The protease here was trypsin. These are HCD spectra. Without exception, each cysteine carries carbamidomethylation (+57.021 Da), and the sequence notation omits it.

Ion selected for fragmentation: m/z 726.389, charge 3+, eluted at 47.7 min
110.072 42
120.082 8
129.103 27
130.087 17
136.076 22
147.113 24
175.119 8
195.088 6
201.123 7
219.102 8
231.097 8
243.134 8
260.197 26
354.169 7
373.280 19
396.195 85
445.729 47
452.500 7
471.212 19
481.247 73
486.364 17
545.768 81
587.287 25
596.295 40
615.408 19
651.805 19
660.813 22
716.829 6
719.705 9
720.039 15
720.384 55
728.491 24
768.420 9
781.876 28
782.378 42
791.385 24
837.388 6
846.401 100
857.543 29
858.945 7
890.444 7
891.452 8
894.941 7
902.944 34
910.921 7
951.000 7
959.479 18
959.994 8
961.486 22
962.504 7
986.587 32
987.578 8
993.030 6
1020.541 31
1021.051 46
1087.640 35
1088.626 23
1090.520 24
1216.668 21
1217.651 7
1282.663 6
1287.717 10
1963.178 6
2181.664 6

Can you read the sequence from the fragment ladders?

The neutral mass of the precursor (m/z 726.389, 3+) is 2176.145 Da.

The y-ion series, read from the C-terminus, with a start of 19.018 (water plus a proton):
y1 147.113: +128.095 = K
y2 260.197: +113.084 = L/I
y3 373.280: +113.083 = L/I
y4 486.364: +113.084 = L/I
y5 615.408: +129.044 = E
y6 728.491: +113.083 = L/I
y7 857.543: +129.052 = E
y8 986.587: +129.044 = E
y9 1087.640: +101.053 = T
y10 1216.668: +129.028 = E
y11 1287.717: +71.049 = A
Subtracting the last y ion from MH+: 889.44 = residues not identified by this step

b fragments, read from the N-terminus, starting with one proton (1.007):
b2 195.088: +194.081 = a gap that could be G + H
b 791.385: +596.297 = residues not identified by this step
b 890.444: +99.059 = V
b 961.486: +71.042 = A
b 1090.520: +129.034 = E

Result: {194.081}{596.297}VAETEELELLLK, incomplete where a mass is shown. Read L as L or I.

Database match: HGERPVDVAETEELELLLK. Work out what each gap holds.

HG accounts for the 194.081 gap (calc. 194.080).
ERPVD accounts for the 596.297 gap (calc. 596.292).
Whole peptide: calculated 2176.138 Da, measured 2176.145.

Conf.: very high
Annotation: {"110.072": "imm. H", "129.103": "y1-H2O", "130.087": "y1-NH3", "147.113": "y1", "195.088": "b2", "231.097": "int ET", "243.134": "int EL", "260.197": "y2", "373.280": "y3", "396.195": "b7++", "445.729": "b8++", "481.247": "b9++", "486.364": "y4", "545.768": "b10++", "587.287": "b11-H2O++", "596.295": "b11++", "615.408": "y5", "651.805": "b12-H2O++", "660.813": "b12++", "716.829": "b13-NH3++", "720.384": "p-H2O+++", "728.491": "y6", "781.876": "b14++", "782.378": "b14++ M+1", "791.385": "b7", "837.388": "b15-H2O++", "846.401": "b15++", "857.543": "y7", "890.444": "b8", "891.452": "b8 M+1", "902.944": "b16++", "959.479": "b17++", "961.486": "b9", "986.587": "y8", "1020.541": "y18++", "1021.051": "y18++ M+1", "1087.640": "y9", "1090.520": "b10", "1216.668": "y10", "1287.717": "y11"}